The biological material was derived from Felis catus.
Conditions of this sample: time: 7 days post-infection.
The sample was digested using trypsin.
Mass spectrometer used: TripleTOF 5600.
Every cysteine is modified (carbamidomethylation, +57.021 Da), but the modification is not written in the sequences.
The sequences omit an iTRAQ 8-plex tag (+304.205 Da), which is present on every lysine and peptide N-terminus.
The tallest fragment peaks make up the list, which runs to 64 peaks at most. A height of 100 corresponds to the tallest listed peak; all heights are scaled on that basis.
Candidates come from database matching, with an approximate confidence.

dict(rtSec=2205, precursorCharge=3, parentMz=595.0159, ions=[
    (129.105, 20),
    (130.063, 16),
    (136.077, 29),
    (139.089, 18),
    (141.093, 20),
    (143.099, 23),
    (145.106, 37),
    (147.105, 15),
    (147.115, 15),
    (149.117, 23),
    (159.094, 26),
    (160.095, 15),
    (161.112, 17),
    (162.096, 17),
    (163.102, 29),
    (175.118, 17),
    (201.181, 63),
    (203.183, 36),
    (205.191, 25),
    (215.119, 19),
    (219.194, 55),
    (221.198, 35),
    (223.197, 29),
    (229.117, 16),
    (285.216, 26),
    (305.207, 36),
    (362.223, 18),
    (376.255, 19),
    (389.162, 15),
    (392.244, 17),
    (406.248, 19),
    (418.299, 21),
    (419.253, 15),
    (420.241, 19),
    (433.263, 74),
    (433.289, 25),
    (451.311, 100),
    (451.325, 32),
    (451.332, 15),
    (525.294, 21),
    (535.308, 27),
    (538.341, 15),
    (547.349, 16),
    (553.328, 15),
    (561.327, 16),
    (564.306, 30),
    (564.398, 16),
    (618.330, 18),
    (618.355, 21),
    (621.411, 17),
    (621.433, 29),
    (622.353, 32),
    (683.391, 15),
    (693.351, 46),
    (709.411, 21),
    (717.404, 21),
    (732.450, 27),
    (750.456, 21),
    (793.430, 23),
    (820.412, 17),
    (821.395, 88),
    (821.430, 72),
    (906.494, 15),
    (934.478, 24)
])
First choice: QMEQIVEGIK
Match confidence: very likely
Modifications: only the fixed ones
Formula: C64[13C]14H135N19[15N]2O23S
Calculated mass: 1782.0171 Da
Precursor error: +4.9 ppm
Matched intensity: 23%
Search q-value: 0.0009
Protein match: Coiled-coil domain-containing protein 93 (CCDC93, A0ABI7WLX0)
Measured neutral mass: 1782.026 Da
Residues whose order the peaks leave open: none
Explained peaks:
b1 433.263
y1 451.325
b2 564.306
y2 564.398
y3 621.433
b3 693.351
y4-H2O 732.450
y4 750.456
b4 821.395
a5 906.494
b5 934.478